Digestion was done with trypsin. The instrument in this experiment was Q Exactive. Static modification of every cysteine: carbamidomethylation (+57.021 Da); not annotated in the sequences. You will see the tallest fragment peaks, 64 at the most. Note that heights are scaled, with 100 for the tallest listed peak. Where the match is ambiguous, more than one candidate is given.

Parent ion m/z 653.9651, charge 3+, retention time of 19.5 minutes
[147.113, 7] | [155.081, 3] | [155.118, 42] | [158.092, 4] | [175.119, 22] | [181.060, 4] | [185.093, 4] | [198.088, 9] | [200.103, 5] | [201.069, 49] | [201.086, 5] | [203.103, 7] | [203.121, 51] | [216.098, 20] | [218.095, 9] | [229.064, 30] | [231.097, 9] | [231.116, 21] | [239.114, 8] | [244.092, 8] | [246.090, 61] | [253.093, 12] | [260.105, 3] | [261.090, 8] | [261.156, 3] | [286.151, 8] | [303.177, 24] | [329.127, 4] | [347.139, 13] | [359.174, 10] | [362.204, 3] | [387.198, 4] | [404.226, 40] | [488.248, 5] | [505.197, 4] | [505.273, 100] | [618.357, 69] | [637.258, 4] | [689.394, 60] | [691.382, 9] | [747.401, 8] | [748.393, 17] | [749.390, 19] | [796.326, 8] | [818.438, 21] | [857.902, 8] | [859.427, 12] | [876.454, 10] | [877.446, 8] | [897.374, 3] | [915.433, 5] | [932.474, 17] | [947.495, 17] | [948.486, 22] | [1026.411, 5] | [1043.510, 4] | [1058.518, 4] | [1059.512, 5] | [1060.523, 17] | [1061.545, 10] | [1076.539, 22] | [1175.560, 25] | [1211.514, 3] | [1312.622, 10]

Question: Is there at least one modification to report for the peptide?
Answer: Negative.

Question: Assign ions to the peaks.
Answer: 175.119 y1 +R, 303.177 y3 +GA, 404.226 y4 +T, 505.273 y5 +T, 618.357 y6 +L, 689.394 y7 +A, 818.438 y8 +E, 932.474 y9 +N, 1175.560 y11 +DQ, 1312.622 y12 +H, 857.902 y16(2+), 246.090 b2 +MN, 347.139 b3 +T, 158.092 y1-NH3, 286.151 y3-NH3, 387.198 y4-NH3, 488.248 y5-NH3, 1043.510 y10-NH3, 229.064 b2-NH3, 329.127 b3-H2O, 218.095 a2, 185.093 int(TT-H2O), 198.088 int(NT-H2O), 201.086 int(EA), 203.103 int(TT), 216.098 int(NT), 231.097 int(TE), 239.114 int(TH), 244.092 int(DQ), 253.093 int(HD)

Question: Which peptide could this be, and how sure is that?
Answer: MNTEATHDQNEALTTGAR
Probability correct: 0.99